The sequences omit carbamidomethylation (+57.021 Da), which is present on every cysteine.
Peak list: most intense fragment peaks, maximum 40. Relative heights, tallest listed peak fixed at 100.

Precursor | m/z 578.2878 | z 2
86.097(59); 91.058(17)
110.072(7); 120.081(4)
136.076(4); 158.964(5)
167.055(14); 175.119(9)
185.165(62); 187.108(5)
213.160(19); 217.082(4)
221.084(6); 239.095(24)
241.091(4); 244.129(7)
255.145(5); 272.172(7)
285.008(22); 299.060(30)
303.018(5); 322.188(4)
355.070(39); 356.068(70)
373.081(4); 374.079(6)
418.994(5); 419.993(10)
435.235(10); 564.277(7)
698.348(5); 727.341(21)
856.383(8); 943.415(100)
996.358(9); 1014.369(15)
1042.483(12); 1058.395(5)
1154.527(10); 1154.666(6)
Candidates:
1. IVSEYEYPR (confidence 99%)
Monoisotopic mass: 1154.5608 Da | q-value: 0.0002 | Precursor neutral mass: 1154.561 Da
Assigned peaks: 86.097 = imm(L/I) | 136.076 = imm(Y) | 175.119 = y1 | 185.165 = a2 | 187.108 = int(VS) | 213.160 = b2 | 217.082 = int(SE) | 255.145 = y2-NH3 | 272.172 = y2 | 435.235 = y3 | 564.277 = y4 | 727.341 = y5 | 856.383 = y6 | 943.415 = y7 | 1042.483 = y8

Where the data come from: The sample derives from Candidatus Nitrosocaldus cavascurensis. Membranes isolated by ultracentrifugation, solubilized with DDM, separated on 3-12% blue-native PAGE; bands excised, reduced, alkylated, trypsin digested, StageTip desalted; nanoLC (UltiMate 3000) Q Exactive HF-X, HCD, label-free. Digestion protease: trypsin. Peaks come from MaxQuant's processed lists, in which most multiply charged fragments are given as 1+.